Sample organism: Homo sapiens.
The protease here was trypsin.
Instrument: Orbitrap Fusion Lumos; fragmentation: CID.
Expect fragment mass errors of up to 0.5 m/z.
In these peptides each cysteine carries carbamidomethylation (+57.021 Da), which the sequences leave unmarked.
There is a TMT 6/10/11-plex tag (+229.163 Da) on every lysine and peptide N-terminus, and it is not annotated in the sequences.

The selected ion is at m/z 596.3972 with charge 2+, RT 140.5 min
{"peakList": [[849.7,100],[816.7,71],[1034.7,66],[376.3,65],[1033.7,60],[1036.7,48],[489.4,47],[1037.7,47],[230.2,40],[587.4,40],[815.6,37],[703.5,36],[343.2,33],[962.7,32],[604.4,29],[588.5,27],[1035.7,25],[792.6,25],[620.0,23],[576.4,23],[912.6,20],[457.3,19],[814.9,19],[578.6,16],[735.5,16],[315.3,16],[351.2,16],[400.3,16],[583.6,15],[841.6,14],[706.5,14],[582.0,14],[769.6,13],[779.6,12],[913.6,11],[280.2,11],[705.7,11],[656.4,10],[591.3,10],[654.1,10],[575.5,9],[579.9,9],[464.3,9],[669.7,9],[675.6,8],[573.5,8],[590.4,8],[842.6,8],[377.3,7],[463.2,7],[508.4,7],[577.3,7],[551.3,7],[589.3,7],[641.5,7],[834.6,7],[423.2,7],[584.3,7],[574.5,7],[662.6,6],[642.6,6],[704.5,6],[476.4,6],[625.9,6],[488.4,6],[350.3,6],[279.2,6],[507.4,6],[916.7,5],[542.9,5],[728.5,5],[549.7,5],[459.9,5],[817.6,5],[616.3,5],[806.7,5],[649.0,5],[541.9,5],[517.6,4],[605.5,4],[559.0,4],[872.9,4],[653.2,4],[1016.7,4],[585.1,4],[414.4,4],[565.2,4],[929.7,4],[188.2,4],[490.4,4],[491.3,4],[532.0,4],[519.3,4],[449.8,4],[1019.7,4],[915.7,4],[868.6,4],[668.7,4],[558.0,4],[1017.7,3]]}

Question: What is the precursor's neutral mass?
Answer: Result 1190.780 Da; calc: (m/z − 1.00728) × 2.

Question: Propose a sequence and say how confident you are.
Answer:
1) LGGFVLK - firm

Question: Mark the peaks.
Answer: y1 at 376.3; y2 at 489.4; y3 at 588.5; y4 at 735.5; y5 at 792.6; y6 at 849.7; b1 at 343.2; b2 at 400.3; b3 at 457.3; b4 at 604.4; b5 at 703.5; a1 at 315.3; a4 at 576.4; precursor-H2O 2+ at 587.4; y1 iso1 at 377.3; y2 iso1 at 490.4; y3 iso1 at 589.3; b4 iso1 at 605.5; b5 iso1 at 704.5

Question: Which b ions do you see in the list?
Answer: b1, b2, b3, b4 and b5.